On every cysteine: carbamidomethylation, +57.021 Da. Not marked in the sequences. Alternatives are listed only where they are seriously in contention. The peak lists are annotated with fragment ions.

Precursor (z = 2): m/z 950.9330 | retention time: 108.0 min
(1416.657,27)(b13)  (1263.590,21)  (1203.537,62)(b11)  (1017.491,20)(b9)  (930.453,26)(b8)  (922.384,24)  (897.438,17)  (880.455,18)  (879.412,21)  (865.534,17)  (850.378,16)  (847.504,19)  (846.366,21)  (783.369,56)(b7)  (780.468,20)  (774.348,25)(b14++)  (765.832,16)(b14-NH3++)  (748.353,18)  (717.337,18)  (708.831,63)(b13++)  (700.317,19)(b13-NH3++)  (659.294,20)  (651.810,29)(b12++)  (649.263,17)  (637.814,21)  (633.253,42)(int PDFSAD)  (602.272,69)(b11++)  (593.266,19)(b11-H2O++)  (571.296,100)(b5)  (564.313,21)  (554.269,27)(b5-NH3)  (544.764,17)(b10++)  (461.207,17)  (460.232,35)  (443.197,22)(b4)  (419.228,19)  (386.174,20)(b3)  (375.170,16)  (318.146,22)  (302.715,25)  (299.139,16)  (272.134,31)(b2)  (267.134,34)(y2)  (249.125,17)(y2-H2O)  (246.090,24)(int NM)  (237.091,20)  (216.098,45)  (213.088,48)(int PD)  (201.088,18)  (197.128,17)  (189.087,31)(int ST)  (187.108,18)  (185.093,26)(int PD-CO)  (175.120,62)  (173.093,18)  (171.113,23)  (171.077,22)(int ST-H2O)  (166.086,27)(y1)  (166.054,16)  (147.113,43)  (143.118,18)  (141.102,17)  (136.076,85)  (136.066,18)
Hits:
1) RDNGKPDFSADVNMSTF: 0.99
Modifications: none
Formula: C80H121N23O29S
Calculated monoisotopic mass: 1899.8421 Da
Share of listed intensity explained: 51%
Bonds covered: 14 of 16
Taxon: Caenorhabditis elegans
Precursor neutral mass: 1899.851 Da
Order not shown by the fragments: R1-D2, P6-D7

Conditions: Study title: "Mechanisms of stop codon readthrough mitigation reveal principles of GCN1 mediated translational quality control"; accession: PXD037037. Species listed for the study: Caenorhabditis elegans and Homo sapiens. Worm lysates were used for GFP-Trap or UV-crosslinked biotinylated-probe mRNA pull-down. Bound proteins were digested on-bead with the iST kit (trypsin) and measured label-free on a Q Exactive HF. Proteins were digested with trypsin. How were the spectra acquired? On Q Exactive HF, using HCD.